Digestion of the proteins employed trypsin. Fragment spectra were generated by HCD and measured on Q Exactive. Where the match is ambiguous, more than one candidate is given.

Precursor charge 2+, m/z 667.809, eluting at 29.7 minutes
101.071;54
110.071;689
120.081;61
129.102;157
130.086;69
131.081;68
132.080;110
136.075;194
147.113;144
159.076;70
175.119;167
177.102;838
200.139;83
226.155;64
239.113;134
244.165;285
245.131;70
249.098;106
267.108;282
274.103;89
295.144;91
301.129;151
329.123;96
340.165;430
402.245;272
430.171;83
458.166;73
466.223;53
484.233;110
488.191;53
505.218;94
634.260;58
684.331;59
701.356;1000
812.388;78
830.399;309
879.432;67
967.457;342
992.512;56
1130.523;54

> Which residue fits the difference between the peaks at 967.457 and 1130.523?
The gap comes to 163.066. The residue that fits is tyrosine (Y), residue mass 163.063.

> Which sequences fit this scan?
* [Carbamidomethyl]-FYHEPSDNLR: fairly high

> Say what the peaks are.
110.071 = imm. H | 120.081 = imm. F | 136.075 = imm. Y | 175.119 = y1 | 177.102 = a1 | 239.113 = int(HE-28) | 249.098 = int(HE-18) | 267.108 = int(HE) | 301.129 = int(YH) | 340.165 = a2 | 402.245 = y3 | 430.171 = int(YHE) | 484.233 = y8^2+ | 505.218 = b3 | 634.260 = b4 | 684.331 = y6-17 | 701.356 = y6 | 812.388 = y7-18 | 830.399 = y7 | 967.457 = y8 | 1130.523 = y9